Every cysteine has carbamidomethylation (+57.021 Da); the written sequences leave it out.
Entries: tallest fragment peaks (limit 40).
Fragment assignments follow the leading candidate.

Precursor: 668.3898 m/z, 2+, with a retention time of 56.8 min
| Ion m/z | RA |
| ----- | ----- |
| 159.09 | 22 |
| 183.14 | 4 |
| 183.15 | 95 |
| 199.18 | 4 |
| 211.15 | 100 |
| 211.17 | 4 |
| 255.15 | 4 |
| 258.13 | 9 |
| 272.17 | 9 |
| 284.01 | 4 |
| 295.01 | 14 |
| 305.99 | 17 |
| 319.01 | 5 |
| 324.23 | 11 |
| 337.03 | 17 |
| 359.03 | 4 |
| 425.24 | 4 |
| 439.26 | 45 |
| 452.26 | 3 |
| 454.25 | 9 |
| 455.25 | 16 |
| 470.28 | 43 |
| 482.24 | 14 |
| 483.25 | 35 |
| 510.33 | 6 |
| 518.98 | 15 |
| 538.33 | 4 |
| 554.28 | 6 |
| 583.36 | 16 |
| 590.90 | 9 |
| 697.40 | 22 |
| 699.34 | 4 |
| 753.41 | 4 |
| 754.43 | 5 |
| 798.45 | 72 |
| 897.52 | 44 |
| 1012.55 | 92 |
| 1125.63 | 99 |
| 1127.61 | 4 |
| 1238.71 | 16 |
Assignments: 183.15 = a2, 211.15 = b2, 255.15 = y2-NH3, 272.17 = y2, 324.23 = b3, 439.26 = b4, 452.26 = y4-H2O, 470.28 = y4, 510.33 = a5, 538.33 = b5, 583.36 = y5, 697.40 = y6, 753.41 = b7, 798.45 = y7, 897.52 = y8, 1012.55 = y9, 1125.63 = y10, 1238.71 = y11
Possible sequences:
#1 PLIDVTNLPTPR: 99%
Molecular formula: C60H102N16O18
Calculated mass: 1334.7558 Da
Precursor mass error: +6.9 ppm
Cleavages seen: 9 of 11
From protein: Exocyst complex component 4 (EXOC4, Q96A65)
Protein positions: 228-239
Protein's organism: Homo sapiens

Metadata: The origin of the sample is Homo sapiens. Fragmentation: HCD.